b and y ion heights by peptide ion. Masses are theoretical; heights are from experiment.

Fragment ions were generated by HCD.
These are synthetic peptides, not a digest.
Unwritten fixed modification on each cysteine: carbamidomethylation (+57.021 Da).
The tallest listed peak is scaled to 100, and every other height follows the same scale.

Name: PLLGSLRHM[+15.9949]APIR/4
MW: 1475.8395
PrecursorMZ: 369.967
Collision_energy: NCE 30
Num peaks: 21
175.119 41 y1
193.132 25 y3 2+
211.144 34 b2
288.203 14 y2
292.180 14 b8 3+
324.228 1 b3
341.192 6 b9 3+
369.237 10 b7 2+
370.697 2 y6 2+
385.256 100 y3
422.908 3 y11 3+
437.767 49 b8 2+
448.748 2 y7 2+
456.293 20 y4
505.290 6 y8 2+
511.284 2 b9 2+
548.806 15 y9 2+
577.317 83 y10 2+
633.859 22 y11 2+
737.467 11 b7
740.387 2 y6

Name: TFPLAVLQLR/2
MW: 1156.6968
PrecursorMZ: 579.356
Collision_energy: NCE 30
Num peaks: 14
175.119 3 y1
249.123 14 b2
288.203 3 y2
346.176 2 b3
406.771 1 y7 2+
416.262 8 y3
455.298 100 y8 2+
459.260 1 b4
528.832 3 y9 2+
529.346 24 y4
628.414 25 y5
699.451 75 y6
812.535 23 y7
909.588 69 y8

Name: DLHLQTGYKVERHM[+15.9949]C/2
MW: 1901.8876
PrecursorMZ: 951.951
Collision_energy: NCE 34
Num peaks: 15
179.048 3 y1
229.118 1 b2
326.084 1 y2
366.177 100 b3
463.143 2 y3
479.261 14 b4
607.320 6 b5
619.244 2 y4
708.367 1 b6
720.883 1 b12 2+
748.286 2 y5
769.366 1 y12 2+
837.896 1 y13 2+
847.355 2 y6
928.452 2 b8

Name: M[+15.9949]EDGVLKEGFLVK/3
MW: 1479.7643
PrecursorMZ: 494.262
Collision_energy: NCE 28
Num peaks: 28
147.113 49 y1
180.136 1 y3 2+
246.181 23 y2
253.670 1 y4 2+
277.085 11 b2
282.181 1 y5 2+
359.265 13 y3
392.112 6 b3
410.750 43 y7 2+
449.134 4 b4
459.715 1 b8 2+
467.292 67 y8 2+
506.334 8 y4
516.826 6 y9 2+
545.337 57 y10 2+
548.202 14 b5
561.760 2 b10 2+
563.355 42 y5
602.850 100 y11 2+
618.302 1 b11 2+
661.286 7 b6
667.372 62 y12 2+
692.398 83 y6
820.493 25 y7
933.577 9 y8
975.445 1 b9
1122.514 5 b10
1235.598 3 b11

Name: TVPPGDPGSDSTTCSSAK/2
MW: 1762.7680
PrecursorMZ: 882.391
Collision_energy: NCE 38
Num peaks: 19
147.113 21 y1
201.123 13 b2
218.150 18 y2
305.182 13 y3
392.214 23 y4
552.245 20 y5
599.256 31 y12 2+
653.292 18 y6
733.807 36 y15 2+
754.340 8 y7
782.333 100 y16 2+
841.372 24 y8
956.399 9 y9
1043.431 11 y10
1100.452 13 y11
1197.505 98 y12
1312.532 3 y13
1369.554 8 y14
1466.606 8 y15

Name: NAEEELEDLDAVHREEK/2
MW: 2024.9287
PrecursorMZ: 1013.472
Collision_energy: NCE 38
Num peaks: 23
147.113 8 y1
186.087 75 b2
276.155 6 y2
315.130 65 b3
444.173 26 b4
548.791 3 y9 2+
561.299 28 y4
573.215 23 b5
606.304 2 y10 2+
686.299 3 b6
698.358 54 y5
727.368 2 y12 2+
791.889 2 y13 2+
797.426 25 y6
856.410 3 y14 2+
868.464 100 y7
930.369 2 b8
983.490 35 y8
1096.575 42 y9
1211.601 37 y10
1340.644 34 y11
1453.728 20 y12
1582.771 8 y13

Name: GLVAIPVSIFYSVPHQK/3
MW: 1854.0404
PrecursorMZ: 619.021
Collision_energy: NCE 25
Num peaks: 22
147.113 2 y1
171.113 19 b2
270.181 19 b3
275.171 1 y2
341.218 22 b4
412.230 1 y3
454.302 5 b5
509.283 16 y4
603.319 4 y10 2+
608.352 3 y5
652.854 1 y11 2+
695.383 5 y6
701.380 100 y12 2+
757.922 25 y13 2+
793.440 22 y14 2+
842.975 11 y15 2+
858.447 7 y7
1005.515 10 y8
1118.599 3 y9
1205.631 6 y10
1304.700 1 y11
1401.753 4 y12

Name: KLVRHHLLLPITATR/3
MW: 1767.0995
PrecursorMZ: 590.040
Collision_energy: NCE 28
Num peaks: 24
175.119 12 y1
242.186 1 b2
329.698 18 y6 2+
386.240 19 y7 2+
386.240 19 b6 2+
442.782 55 y8 2+
442.783 55 b7 2+
448.251 7 y4
499.324 69 y9 2+
499.325 69 b8 2+
555.867 83 b9 2+
561.336 6 y5
567.853 3 y10 2+
634.415 4 b5
658.388 100 y6
763.968 7 y13 2+
771.472 26 y7
771.474 26 b6
820.510 5 y14 2+
884.556 24 y8
884.558 24 b7
997.640 7 y9
997.642 7 b8
1110.726 6 b9

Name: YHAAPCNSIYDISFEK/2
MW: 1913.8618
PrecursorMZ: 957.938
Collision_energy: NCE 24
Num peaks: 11
301.130 49 b2
372.167 27 b3
443.204 67 b4
510.256 12 y4
623.340 11 y5
736.840 15 y12 2+
876.406 12 y15 2+
1472.673 100 y12
1543.710 22 y13
1614.747 44 y14
1639.721 9 b14

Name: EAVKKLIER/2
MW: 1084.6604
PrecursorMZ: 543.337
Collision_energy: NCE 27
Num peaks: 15
175.119 82 y1
201.087 33 b2
300.155 14 b3
304.162 6 y2
393.763 31 y6 2+
417.246 19 y3
443.298 52 y7 2+
478.816 38 y8 2+
530.330 57 y4
556.345 13 b5
658.425 100 y5
669.429 7 b6
786.520 57 y6
885.588 16 y7
911.556 13 b8

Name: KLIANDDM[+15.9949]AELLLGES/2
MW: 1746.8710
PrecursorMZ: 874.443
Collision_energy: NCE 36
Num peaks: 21
106.050 12 y1
235.092 19 y2
242.186 14 b2
292.114 19 y3
355.270 32 b3
405.198 29 y4
426.307 17 b4
459.223 53 b8 2+
494.742 23 b9 2+
518.282 11 y5
540.350 6 b5
559.263 96 b10 2+
615.805 41 b11 2+
655.377 14 b6
672.347 8 b12 2+
770.404 15 b7
917.440 23 b8
988.477 37 b9
1117.519 100 b10
1230.604 73 b11
1343.688 28 b12